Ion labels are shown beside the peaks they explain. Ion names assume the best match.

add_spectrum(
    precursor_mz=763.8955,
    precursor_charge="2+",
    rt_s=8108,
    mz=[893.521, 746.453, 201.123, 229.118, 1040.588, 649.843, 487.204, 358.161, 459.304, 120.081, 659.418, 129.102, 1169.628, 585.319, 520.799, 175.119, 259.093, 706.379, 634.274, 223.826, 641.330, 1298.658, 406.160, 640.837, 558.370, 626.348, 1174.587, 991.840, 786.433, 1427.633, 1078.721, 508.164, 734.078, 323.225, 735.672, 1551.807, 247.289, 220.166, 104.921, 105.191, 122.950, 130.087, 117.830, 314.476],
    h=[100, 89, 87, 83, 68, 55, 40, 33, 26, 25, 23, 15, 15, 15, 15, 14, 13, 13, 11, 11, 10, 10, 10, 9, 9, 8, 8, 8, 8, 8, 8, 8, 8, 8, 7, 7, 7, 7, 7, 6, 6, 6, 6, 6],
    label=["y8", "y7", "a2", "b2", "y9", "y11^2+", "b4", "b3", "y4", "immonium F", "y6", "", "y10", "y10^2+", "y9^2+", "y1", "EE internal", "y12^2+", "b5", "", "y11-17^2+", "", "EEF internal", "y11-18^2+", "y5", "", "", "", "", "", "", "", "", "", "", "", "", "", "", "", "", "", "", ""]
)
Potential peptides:
1. DLEEFFSTVGKVR (confidence 99%)
Mods: none; Formula: C69H107N17O22; Bond coverage: 10 of 12; Organism: Homo sapiens; Measured neutral mass: 1525.776 Da

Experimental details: The sample comes from Homo sapiens. The sample: strain: K562; material: nuclear fraction; extract: total protein; method: nanoLC-MS/MS Q Exactive Plus, data-dependent; fraction: unfractionated. Digest: trypsin. Acquired with HCD fragmentation.